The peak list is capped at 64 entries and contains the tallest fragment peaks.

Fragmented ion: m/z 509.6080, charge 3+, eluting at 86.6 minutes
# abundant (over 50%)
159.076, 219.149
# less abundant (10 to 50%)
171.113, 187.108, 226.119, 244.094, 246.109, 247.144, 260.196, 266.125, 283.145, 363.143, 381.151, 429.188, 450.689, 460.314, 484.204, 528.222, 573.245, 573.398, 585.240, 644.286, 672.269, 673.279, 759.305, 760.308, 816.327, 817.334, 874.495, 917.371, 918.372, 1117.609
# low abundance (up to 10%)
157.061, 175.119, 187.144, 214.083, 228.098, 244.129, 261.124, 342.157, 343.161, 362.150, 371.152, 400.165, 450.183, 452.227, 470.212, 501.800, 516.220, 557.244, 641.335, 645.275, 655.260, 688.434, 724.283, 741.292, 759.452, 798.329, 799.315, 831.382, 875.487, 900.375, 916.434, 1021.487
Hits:
1. VFYDKDADLSLIK | 99%
PTMs: none | Precursor mass error: -0.4 ppm | Bond coverage: 10 of 12 | From protein: Ketol-acid reductoisomerase (NADP(+)) (ilvC, Q1LPX7) | Measured neutral mass: 1525.802 Da
Fragment assignments:
ion	m/z
y3(2+)	187.144
a2	219.149
b2	247.144
y2	260.196
y4	460.314
y9(2+)	501.800
y5	573.398
y6	688.434
y7	759.452
y8	874.495
y10	1117.609

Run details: The sample analysed here came from Cupriavidus metallidurans CH34. Recorded for this sample: medium: Tris-buffered mineral salt medium with sodium gluconate. The digest was prepared with trypsin. Spectra were acquired by HCD fragmentation; the instrument was Orbitrap Exploris 480.